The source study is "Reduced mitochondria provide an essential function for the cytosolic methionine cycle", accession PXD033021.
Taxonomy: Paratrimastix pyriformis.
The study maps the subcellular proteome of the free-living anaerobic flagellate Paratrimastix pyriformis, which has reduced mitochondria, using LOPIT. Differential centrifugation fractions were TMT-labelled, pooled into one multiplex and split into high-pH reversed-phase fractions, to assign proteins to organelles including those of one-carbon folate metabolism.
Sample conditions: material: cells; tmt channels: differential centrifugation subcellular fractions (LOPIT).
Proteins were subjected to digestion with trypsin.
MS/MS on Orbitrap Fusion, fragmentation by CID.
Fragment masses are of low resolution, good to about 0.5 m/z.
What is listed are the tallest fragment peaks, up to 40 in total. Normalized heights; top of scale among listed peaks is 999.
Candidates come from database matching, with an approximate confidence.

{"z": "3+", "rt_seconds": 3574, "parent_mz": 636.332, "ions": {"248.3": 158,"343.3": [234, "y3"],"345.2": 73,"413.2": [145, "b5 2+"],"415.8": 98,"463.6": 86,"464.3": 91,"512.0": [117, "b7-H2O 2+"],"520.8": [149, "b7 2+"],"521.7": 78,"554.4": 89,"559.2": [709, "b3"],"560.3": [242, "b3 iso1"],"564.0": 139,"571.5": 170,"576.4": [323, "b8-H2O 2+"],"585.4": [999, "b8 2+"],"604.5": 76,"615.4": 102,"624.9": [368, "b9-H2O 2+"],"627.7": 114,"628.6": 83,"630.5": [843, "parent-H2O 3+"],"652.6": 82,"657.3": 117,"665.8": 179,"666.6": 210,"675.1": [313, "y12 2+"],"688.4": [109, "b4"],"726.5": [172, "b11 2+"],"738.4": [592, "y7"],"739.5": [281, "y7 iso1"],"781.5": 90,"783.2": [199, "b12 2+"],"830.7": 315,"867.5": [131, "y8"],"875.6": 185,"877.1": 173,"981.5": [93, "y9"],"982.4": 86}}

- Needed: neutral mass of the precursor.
  Neutral mass = 3 × (m/z − 1.00728) = 1905.974 Da.

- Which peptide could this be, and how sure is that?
  1. (+229.16)-TLDEHTNEPNAIPAR	near certain, 99%

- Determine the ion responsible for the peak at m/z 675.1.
  m/z 675.1 = y12 2+; the last 12 residues (EHTNEPNAIPAR), charge 2+.

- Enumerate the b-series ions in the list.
  b3, b4, b5, b7, b8, b11 and b12.

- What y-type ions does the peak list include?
  y3, y7, y8, y9 and y12.